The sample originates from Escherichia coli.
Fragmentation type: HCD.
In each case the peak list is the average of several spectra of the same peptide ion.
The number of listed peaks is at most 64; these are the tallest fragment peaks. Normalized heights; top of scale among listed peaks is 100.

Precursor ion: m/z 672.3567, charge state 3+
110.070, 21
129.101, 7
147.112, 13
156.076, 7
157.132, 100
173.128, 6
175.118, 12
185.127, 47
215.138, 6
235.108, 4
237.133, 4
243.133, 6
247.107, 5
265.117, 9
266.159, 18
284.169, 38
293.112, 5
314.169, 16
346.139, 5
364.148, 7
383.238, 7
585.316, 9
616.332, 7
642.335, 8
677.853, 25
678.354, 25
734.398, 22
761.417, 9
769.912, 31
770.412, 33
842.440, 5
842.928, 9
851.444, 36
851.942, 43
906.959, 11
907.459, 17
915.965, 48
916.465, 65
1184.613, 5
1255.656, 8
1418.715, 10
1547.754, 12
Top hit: AIEYAIANDRDSVTLVHK - secure
Modified residues: none | Theoretical neutral mass: 2014.0484 Da | Bond coverage: 10 of 17 | Protein match: Isocitrate dehydrogenase [NADP] (icd, P08200) | Species: Escherichia coli
Assigned peaks: Imm-H (110.070); y1-H2O (129.101); y1 (147.112); a2 (157.132); b2 (185.127); internal-TL (215.138); internal-YA (235.108); internal-VH (237.133); internal-IE (243.133); internal-EY-CO (265.117); y2-H2O (266.159); y2 (284.169); internal-EY (293.112); b3 (314.169); internal-EYA-H2O (346.139); internal-EYA (364.148); y3 (383.238); y10++ (585.316); y11++ (642.335); y12++ (677.853); y12++ isotope (678.354); y13++ (734.398); y14++ (769.912); y14++ isotope (770.412); y15-H2O++ (842.440); y15-NH3++ (842.928); y15++ (851.444); y15++ isotope (851.942); y16-H2O++ (906.959); y16-NH3++ (907.459); y16++ (915.965); y16++ isotope (916.465)